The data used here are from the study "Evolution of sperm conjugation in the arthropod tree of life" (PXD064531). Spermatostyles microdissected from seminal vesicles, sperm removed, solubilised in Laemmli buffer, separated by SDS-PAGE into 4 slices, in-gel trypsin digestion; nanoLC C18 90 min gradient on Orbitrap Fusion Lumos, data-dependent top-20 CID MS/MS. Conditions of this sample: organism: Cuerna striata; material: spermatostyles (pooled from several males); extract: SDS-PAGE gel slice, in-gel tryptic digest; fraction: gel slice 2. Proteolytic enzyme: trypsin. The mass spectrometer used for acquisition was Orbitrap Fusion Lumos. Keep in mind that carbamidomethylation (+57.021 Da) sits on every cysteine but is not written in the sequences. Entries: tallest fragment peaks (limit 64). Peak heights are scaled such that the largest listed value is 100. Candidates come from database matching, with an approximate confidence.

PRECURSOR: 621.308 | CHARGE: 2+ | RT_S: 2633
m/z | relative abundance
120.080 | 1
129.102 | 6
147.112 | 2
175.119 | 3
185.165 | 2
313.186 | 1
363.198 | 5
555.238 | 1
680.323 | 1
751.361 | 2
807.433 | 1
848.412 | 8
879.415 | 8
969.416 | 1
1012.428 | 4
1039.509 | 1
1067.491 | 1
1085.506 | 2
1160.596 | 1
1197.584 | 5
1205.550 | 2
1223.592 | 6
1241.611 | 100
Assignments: none
Best match: no reliable match
Precursor neutral mass: 1240.601 Da